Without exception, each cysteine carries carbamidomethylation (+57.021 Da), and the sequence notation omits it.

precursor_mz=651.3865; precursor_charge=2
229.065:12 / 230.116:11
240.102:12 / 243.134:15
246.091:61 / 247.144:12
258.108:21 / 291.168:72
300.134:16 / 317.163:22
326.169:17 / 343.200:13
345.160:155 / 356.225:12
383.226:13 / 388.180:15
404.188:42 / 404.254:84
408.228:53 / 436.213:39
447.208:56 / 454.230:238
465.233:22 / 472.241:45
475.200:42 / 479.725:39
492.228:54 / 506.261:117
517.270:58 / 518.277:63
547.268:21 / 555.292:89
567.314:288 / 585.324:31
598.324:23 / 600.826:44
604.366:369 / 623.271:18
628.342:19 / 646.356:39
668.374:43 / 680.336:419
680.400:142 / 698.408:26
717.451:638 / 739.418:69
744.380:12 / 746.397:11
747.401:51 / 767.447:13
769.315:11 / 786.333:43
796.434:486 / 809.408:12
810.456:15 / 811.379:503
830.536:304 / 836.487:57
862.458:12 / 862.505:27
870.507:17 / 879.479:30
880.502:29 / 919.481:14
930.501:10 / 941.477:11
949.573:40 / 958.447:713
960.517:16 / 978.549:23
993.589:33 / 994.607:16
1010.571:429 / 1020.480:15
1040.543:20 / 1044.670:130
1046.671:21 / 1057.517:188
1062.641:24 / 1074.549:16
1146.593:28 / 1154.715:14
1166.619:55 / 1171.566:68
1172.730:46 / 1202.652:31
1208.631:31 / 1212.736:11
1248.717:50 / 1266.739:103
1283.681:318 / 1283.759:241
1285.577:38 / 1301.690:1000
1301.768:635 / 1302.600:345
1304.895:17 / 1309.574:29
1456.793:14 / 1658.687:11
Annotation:
  291.168 y3
  404.254 y4
  604.366 y6
  717.451 y7
  830.536 y8
  1044.670 y9
  1172.730 y10
  258.108 b2
  472.241 b3
  585.324 b4
  698.408 b5
  1154.715 y10-H2O
  240.102 b2-H2O
  454.230 b3-H2O
  567.314 b4-H2O
  680.400 b5-H2O
  993.589 b8-H2O
  230.116 a2
  1301.768 precursor
Peptide call: EQK(hib)IISLLSGK (90%)
Modifications: hydroxyisobutyrylation on K3
Calculated mass: 1300.7602 Da
Cleavages seen: 7 of 10
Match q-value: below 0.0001
From protein: Golgb1 protein (Golgb1, B2RWW2)
Location: 2369-2379

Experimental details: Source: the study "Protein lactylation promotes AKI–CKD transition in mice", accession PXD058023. The sample under study is from Mus musculus. The sample: material: kidney. The digestion used trypsin. The peptides were measured on timsTOF Pro. Charge deconvolution was applied to those fragments whose charge was readable.